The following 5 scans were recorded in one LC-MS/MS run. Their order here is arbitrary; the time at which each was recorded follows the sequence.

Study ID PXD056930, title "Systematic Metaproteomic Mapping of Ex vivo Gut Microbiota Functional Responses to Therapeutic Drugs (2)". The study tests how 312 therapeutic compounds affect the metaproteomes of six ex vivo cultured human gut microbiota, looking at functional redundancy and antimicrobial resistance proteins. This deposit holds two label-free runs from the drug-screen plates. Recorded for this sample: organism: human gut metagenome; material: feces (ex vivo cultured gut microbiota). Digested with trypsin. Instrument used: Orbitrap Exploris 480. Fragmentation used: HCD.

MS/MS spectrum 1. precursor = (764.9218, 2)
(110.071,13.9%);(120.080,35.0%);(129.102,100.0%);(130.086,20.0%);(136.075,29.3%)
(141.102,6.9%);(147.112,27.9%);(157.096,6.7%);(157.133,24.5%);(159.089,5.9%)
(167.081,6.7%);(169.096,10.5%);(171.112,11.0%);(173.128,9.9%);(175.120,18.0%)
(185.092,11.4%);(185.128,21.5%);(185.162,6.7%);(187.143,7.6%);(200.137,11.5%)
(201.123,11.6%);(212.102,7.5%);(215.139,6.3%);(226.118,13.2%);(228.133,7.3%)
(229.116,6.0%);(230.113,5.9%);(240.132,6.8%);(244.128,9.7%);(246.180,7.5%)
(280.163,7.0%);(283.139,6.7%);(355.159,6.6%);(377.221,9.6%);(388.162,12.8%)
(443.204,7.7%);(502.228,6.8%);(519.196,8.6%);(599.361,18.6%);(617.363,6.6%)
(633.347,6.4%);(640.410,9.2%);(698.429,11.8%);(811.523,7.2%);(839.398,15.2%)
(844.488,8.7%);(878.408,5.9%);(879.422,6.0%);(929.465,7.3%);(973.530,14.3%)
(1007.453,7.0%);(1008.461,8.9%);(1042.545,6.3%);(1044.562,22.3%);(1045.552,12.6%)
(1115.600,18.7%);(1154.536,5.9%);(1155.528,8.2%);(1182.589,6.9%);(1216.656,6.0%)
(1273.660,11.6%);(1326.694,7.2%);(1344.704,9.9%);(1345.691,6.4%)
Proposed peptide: ALAGTAAENLIETVR
Probability: 99%
Matched peaks: y1 at 175.120, y5 at 617.363, y7 at 844.488, y8 at 973.530, y9 at 1044.562, y10 at 1115.600, y11 at 1216.656, y12 at 1273.660, y13 at 1344.704, b2 at 185.128, y5-H2O at 599.361, y13-H2O at 1326.694, a2 at 157.133, int(AGT-H2O) at 212.102, int(TAA-H2O) at 226.118, int(AGT) at 230.113, int(TAA) at 244.128
Recorded at 41.6 min

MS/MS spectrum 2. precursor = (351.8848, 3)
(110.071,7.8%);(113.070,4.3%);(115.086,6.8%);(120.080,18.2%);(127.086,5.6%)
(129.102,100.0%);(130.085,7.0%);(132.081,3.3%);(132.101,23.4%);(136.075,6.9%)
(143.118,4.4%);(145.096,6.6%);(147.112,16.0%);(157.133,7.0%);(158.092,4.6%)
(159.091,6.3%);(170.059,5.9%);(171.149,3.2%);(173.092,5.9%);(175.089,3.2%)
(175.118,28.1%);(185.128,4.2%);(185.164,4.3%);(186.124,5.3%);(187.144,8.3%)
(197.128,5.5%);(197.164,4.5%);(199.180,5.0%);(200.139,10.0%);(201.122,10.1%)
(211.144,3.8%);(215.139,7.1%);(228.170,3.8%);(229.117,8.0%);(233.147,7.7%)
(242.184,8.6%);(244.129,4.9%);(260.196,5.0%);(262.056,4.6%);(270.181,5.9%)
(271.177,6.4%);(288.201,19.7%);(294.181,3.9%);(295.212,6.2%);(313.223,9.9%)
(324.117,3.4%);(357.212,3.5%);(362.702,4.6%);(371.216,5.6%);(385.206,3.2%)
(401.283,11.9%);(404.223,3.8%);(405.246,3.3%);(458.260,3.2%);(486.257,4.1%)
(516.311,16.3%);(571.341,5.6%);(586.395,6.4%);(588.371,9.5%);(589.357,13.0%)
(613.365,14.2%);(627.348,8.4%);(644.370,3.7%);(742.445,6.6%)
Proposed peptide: AKLPQDIIR
Probability: 99%
Matched peaks: y1 at 175.118, y2 at 288.201, y3 at 401.283, y4 at 516.311, y5 at 644.370, y6^2 at 371.216, b2 at 200.139, b3 at 313.223, y1-NH3 at 158.092, y2-NH3 at 271.177, y5-NH3 at 627.348, y6-NH3^2 at 362.702, b3-H2O at 295.212, b4-NH3^2 at 197.128
Recorded at 23.3 min

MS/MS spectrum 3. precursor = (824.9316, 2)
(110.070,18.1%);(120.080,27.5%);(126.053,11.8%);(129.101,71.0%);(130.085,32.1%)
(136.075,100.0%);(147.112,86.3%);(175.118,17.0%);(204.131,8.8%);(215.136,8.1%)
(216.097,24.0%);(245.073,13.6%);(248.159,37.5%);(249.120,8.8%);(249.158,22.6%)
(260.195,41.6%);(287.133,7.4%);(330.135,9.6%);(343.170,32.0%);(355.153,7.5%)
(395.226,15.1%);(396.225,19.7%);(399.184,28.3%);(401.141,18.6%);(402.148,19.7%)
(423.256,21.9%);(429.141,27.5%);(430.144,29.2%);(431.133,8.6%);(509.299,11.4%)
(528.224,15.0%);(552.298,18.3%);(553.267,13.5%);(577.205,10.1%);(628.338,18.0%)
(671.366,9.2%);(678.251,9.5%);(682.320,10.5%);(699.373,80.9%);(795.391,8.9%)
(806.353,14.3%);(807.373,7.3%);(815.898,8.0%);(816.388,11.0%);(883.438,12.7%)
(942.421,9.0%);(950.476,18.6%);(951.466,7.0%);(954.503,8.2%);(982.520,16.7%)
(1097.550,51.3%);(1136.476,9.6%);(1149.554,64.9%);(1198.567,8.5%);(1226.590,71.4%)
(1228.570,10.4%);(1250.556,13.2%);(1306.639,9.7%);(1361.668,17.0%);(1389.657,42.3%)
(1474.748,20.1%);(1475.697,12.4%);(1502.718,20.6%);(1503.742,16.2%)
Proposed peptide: RADITAAPSVDEYLK
Probability: 99%
Matched peaks: y1 at 147.112, y2 at 260.195, y3 at 423.256, y4 at 552.298, y8 at 950.476, b3 at 343.170, b6 at 628.338, b7 at 699.373, b10 at 982.520, b11 at 1097.550, b12 at 1226.590, b13 at 1389.657, y1-H2O at 129.101, y1-NH3 at 130.085, a13 at 1361.668, int(IT) at 215.136, int(DE) at 245.073, int(PSVD) at 399.184, int(PSVDE) at 528.224, imm(Y) at 136.075
Recorded at 31.9 min

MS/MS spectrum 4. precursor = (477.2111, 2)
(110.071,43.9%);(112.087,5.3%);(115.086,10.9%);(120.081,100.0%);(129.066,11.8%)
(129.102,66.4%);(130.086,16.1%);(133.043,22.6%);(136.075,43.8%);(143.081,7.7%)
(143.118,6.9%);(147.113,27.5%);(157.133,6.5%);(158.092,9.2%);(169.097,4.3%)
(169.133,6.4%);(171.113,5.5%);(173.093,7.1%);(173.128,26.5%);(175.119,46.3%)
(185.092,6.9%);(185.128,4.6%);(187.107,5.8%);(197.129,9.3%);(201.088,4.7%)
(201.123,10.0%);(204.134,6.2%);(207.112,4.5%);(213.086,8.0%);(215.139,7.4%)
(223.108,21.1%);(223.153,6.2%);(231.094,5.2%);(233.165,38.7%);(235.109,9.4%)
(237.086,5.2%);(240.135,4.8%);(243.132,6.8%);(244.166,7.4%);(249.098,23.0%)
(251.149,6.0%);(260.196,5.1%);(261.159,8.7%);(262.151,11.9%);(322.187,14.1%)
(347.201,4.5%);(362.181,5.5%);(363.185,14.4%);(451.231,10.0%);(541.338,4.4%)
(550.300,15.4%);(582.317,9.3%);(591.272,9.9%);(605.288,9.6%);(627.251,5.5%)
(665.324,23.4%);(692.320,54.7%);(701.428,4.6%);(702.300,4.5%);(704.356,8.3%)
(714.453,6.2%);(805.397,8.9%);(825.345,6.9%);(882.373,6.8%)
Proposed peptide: AGC(cam)DVEFR
Probability: 99%
Matched peaks: y1 at 175.119, y2 at 322.187, y3 at 451.231, y4 at 550.300, y5 at 665.324, y6 at 825.345, y7 at 882.373, b2 at 129.066, y1-NH3 at 158.092, imm(R-NH3) at 112.087, imm(F) at 120.081, imm(C(cam)) at 133.043
Recorded at 18.1 min

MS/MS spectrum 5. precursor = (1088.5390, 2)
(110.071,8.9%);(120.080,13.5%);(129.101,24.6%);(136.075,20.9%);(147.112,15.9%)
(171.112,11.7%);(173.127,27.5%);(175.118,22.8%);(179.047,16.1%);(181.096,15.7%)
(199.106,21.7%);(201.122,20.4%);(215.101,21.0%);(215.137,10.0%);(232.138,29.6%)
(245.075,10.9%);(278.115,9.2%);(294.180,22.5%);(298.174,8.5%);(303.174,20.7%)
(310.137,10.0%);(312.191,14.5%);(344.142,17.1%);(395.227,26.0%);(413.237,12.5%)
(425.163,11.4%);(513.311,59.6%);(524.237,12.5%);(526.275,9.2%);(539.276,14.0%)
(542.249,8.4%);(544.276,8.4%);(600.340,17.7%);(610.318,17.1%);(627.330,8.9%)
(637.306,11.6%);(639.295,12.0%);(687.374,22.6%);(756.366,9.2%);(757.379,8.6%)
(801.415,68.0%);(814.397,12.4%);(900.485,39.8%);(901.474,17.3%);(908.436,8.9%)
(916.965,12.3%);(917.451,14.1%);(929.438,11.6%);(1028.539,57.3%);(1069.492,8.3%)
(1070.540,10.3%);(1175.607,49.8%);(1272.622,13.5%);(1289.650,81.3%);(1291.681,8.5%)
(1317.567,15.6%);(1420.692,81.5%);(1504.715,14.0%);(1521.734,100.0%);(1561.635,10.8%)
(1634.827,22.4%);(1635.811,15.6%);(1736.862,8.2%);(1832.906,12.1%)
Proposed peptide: VDEPTLTMNFQVNSSPLAGR
Probability: 99%
Matched peaks: y1 at 175.118, y2 at 232.138, y3 at 303.174, y5 at 513.311, y6 at 600.340, y7 at 687.374, y8 at 801.415, y9 at 900.485, y10 at 1028.539, y11 at 1175.607, y12 at 1289.650, y13 at 1420.692, y14 at 1521.734, y15 at 1634.827, y17 at 1832.906, y17^2 at 916.965, b2 at 215.101, b3 at 344.142, b7 at 756.366, y12-NH3 at 1272.622, y14-NH3 at 1504.715, b5-H2O at 524.237, int(PT-CO) at 171.112, int(PT-H2O) at 181.096, int(PT) at 199.106, int(TL) at 215.137, int(DE) at 245.075, int(PTL-H2O) at 294.180, int(SPL) at 298.174, int(PTL) at 312.191, int(PTLT) at 413.237, int(PTLTM) at 544.276, imm(F) at 120.080
Recorded at 43.6 min